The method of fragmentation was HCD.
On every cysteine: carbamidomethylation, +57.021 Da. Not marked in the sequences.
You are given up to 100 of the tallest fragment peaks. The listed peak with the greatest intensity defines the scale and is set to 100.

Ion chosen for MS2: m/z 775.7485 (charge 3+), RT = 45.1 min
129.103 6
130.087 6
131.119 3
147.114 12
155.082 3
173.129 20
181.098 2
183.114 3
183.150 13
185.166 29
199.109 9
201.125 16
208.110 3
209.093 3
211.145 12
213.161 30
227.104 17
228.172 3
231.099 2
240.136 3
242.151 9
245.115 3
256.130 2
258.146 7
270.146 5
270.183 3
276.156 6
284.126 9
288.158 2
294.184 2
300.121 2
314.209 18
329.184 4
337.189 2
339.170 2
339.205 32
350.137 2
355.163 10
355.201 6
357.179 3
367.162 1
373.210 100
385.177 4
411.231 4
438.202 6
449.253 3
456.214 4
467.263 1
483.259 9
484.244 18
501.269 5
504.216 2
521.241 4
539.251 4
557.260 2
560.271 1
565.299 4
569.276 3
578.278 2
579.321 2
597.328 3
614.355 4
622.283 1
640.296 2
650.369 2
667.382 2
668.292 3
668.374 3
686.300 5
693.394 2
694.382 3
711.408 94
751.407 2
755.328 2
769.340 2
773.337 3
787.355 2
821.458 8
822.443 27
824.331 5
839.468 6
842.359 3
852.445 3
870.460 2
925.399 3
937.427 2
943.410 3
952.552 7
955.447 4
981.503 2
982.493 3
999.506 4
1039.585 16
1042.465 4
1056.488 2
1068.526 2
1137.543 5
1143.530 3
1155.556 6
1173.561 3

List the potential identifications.
#1 IVTPGEATTESSISLQPLQPEK (0.99)

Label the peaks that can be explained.
129.10 y1-H2O, 130.09 y1-NH3, 147.11 y1, 155.08 internal PG, 173.13 internal VT-CO, 181.10 internal TP-H2O, 183.11 internal VT-H2O, 183.15 internal PL-CO, 185.17 a2, 199.11 internal TP, 201.13 internal VT, 209.09 internal PE-H2O, 211.15 internal PL, 213.16 b2, 227.10 internal PE, 231.10 internal TE, 242.15 internal LQ, 256.13 internal TPG, 258.15 y2-H2O, 270.15 internal SSI-H2O, 276.16 y2, 284.13 internal PGE, 288.16 internal SSI, 314.21 b3, 329.18 internal SLQ, 339.21 internal LQP, 355.16 internal QPE, 355.20 y3-H2O, 373.21 y3, 385.18 internal TPGE, 411.23 y7-H2O^2+, 456.21 internal PGEAT, 467.26 internal QPLQ, 483.26 y4-H2O, 484.24 y4-NH3, 501.27 y4, 557.26 internal PGEATT, 565.30 internal PLQPE, 579.32 b6-H2O, 597.33 b6, 614.36 y5, 693.39 y6-H2O, 694.38 y6-NH3, 711.41 y6, 751.41 b8-H2O, 821.46 y7-H2O, 822.44 y7-NH3, 839.47 y7, 852.45 b9-H2O, 870.46 b9, 952.55 y8, 981.50 b10-H2O, 999.51 b10, 1039.59 y9, 1068.53 b11-H2O, 1155.56 b12-H2O, 1173.56 b12